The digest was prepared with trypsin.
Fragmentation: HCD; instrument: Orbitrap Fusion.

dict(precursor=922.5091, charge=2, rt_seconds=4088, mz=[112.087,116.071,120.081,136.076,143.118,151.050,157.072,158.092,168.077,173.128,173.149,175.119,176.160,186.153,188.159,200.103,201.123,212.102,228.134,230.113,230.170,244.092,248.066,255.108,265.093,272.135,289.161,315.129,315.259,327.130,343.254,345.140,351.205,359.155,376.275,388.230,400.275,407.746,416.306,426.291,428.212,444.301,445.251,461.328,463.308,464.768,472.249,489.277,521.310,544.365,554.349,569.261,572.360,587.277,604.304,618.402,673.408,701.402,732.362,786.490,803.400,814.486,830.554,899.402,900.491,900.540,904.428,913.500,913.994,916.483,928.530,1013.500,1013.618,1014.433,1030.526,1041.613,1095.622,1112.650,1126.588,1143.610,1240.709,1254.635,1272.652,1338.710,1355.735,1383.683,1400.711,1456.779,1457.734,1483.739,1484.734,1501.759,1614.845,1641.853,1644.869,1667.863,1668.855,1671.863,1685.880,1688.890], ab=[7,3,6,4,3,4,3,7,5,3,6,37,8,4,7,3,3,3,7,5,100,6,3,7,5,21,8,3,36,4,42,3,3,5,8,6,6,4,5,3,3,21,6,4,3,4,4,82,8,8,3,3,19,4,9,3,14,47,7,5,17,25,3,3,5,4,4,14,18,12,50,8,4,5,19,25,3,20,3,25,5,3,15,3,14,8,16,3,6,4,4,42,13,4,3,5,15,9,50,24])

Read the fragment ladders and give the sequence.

The precursor's neutral mass is 1843.004 Da, given m/z 922.5091 and charge 2+.

Start at 19.018 (water plus a proton) and follow the y series from the C-terminus:
y1 175.119: +156.101 = R
y2 289.161: +114.042 = N
y3 388.230: +99.069 = V
y4 489.277: +101.047 = T
y5 604.304: +115.027 = D
y6 732.362: +128.058 = Q
y7 803.400: +71.038 = A
y8 916.483: +113.083 = L/I
y9 1030.526: +114.043 = N
y10 1143.610: +113.084 = L/I
y11 1272.652: +129.042 = E
y12 1400.711: +128.059 = Q
y13 1501.759: +101.048 = T
MH+ minus the last y ion: 342.25 = L/I with the terminal +229.16

b ions, from the N-terminus, starting at a proton (1.007):
b1 343.254: +342.247 = L/I with the terminal +229.16
b2 444.301: +101.047 = T
b3 572.360: +128.059 = Q
b4 701.402: +129.042 = E
b5 814.486: +113.084 = L/I
b6 928.530: +114.044 = N
b7 1041.613: +113.083 = L/I
b8 1112.650: +71.037 = A
b9 1240.709: +128.059 = Q
b10 1355.735: +115.026 = D
b11 1456.779: +101.044 = T
Remaining mass between the last b ion and MH+ - H2O: 369.22 = a gap (residues unknown)

Peptide: [+229.1629]-LTQELNLAQDTVNR | calculated mass: 1843.000 Da. The ladders do not distinguish L from I.

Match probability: 0.99
Interpreted peaks: 175.119 = y1+ +R; 289.161 = y2+ +N; 388.230 = y3+ +V; 489.277 = y4+ +T; 604.304 = y5+ +D; 732.362 = y6+ +Q; 803.400 = y7+ +A; 916.483 = y8+ +L; 1030.526 = y9+ +N; 1143.610 = y10+ +L; 1272.652 = y11+ +E; 1400.711 = y12+ +Q; 1501.759 = y13+ +T; 343.254 = b1+ +[+229.1629]-L; 444.301 = b2+ +T; 572.360 = b3+ +Q; 701.402 = b4+ +E; 814.486 = b5+ +L; 928.530 = b6+ +N; 1041.613 = b7+ +L; 1112.650 = b8+ +A; 1240.709 = b9+ +Q; 1355.735 = b10+ +D; 1456.779 = b11+ +T; 158.092 = y1-NH3+; 272.135 = y2-NH3+; 472.249 = y4-NH3+; 587.277 = y5-NH3+; 1013.500 = y9-NH3+; 1126.588 = y10-NH3+; 1254.635 = y11-H2O+; 1383.683 = y12-NH3+; 1483.739 = y13-H2O+; 1484.734 = y13-NH3+; 426.291 = b2-H2O+; 554.349 = b3-H2O+; 1095.622 = b8-NH3+; 1338.710 = b10-NH3+; 315.259 = a1+; 416.306 = a2+; 544.365 = a3+; 673.408 = a4+; 786.490 = a5+; 900.540 = a6+; 1013.618 = a7+; 913.500 = parent-H2O++; 913.994 = parent-NH3++; 173.128 = internal TV-CO; 200.103 = internal AQ; 201.123 = internal TV; 212.102 = internal TQ-H2O; 228.134 = internal LN; 230.113 = internal TQ; 244.092 = internal QD; 315.129 = internal AQD; 327.130 = internal QDT-H2O; 345.140 = internal QDT; 359.155 = internal TQE; 428.212 = internal LAQD; 112.087 = imm. R-NH3; 230.170 = intact tag